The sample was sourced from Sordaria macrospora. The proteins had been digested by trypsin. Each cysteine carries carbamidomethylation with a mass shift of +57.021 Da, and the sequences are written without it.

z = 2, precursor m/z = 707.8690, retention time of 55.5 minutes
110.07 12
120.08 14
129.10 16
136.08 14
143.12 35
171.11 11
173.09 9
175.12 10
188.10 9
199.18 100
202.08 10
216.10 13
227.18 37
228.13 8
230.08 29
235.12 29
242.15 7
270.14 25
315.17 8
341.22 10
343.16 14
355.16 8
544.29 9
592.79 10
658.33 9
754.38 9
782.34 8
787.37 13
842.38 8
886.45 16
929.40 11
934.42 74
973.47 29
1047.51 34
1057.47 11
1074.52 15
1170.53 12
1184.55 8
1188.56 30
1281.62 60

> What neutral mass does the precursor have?
By the relation M = (m/z − 1.00728) × 2, M is 1413.723 Da.

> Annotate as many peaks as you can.
y4 544.29, y5 +N 658.33, y6 +E 787.37, y7 +V 886.45, y8 +S 973.47, y9 +T 1074.52, y10 +N 1188.56, b2 +LI 227.18, b3 +N 341.22, y2-H2O 242.15, a2 199.18, internal VEN 343.16, H immonium 110.07, F immonium 120.08

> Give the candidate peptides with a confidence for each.
LINTSVENHFQL (99%)